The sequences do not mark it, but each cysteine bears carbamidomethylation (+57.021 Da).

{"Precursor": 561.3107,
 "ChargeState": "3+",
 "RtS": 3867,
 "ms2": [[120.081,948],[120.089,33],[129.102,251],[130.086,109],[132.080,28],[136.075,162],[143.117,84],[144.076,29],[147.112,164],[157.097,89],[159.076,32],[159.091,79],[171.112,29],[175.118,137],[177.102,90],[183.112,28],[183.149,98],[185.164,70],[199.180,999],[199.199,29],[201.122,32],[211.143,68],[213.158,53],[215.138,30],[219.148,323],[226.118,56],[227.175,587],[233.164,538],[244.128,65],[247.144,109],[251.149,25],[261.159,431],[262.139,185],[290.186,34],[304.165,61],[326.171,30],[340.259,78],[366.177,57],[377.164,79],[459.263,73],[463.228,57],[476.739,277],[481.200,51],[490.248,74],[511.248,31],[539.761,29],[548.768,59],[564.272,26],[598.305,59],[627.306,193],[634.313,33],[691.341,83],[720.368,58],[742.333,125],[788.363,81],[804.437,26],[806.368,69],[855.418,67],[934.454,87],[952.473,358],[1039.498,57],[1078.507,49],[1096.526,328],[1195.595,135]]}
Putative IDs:
* IILFVGSPLDHLDDK [99%]
PTMs: none
Formula: C78H124N18O23
Error: +0.9 ppm
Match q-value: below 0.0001
Order not shown by the fragments: none
Peak annotations: 147.112 y1; 262.139 y2; 377.164 y3; 490.248 y4; 627.306 y5; 742.333 y6; 855.418 y7; 952.473 y8; 476.739 y8++; 1039.498 y9; 1096.526 y10; 548.768 y10++; 1195.595 y11; 598.305 y11++; 227.175 b2; 340.259 b3; 129.102 y1-H2O; 130.086 y1-NH3; 244.128 y2-H2O; 934.454 y8-H2O; 511.248 y9-H2O++; 1078.507 y10-H2O; 539.761 y10-H2O++; 199.180 a2; 157.097 internal-VG; 183.149 internal-PL-CO; 211.143 internal-PL; 219.148 internal-FV-CO; 233.164 internal-LF-CO; 247.144 internal-FV; 251.149 internal-HL; 261.159 internal-LF; 304.165 internal-FVG; 326.171 internal-PLD; 366.177 internal-LDH; 463.228 internal-PLDH; 481.200 internal-DHLD; 691.341 internal-PLDHLD; 120.081 imm F

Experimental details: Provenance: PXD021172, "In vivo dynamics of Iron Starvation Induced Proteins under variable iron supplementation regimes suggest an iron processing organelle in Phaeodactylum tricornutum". The sample comes from Phaeodactylum tricornutum. Cells grown in Mf medium, then 3 days iron-deficient ± 1 µM Ga(III)-DFCH; sonication with digitonin, acetone precipitation, trypsin digestion, ZipTip desalting; nanoLC C18 50 cm, 2 h gradient, Q Exactive Plus, HCD Top20 DDA. Sample details: material: cells. Protease for the digest: trypsin. Instrument for these spectra: Q Exactive Plus.